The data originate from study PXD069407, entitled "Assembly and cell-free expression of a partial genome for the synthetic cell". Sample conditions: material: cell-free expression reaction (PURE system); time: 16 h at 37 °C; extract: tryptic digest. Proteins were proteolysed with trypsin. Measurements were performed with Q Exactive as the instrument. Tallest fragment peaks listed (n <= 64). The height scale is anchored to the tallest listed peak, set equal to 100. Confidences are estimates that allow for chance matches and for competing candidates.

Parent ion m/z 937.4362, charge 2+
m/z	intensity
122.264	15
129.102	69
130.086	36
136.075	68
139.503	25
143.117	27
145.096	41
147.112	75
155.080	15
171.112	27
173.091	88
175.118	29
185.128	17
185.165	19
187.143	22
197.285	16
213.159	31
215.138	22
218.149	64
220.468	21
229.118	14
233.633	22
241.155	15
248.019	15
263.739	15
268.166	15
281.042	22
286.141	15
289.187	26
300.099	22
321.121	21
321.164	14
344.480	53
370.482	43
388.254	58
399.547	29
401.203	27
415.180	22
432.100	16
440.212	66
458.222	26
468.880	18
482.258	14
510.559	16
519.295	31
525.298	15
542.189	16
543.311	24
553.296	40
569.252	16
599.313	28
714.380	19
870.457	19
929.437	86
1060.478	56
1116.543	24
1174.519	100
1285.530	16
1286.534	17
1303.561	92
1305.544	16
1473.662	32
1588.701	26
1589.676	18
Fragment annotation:
* 147.112 = y1
* 218.149 = y2
* 289.187 = y3
* 388.254 = y4
* 519.295 = y5
* 929.437 = y9
* 1060.478 = y10
* 1174.519 = y11
* 1303.561 = y12
* 1473.662 = y14
* 1588.701 = y15
* 173.091 = b2
* 401.203 = b4
* 458.222 = b5
* 129.102 = y1-18
* 130.086 = y1-17
* 1286.534 = y12-17
* 155.080 = b2-18
* 268.166 = b3-18
* 440.212 = b5-18
* 553.296 = b6-18
* 145.096 = a2
* 143.117 = internal GL-28
* 171.112 = internal GL
* 187.143 = internal TI-28
* 215.138 = internal TI
* 229.118 = internal ID
* 286.141 = internal IDG
* 415.180 = internal DGLE
Putative peptide: ATIDGLENMN(-nh3)SPEMVAAK [likely]
Measured neutral mass: 1872.858 Da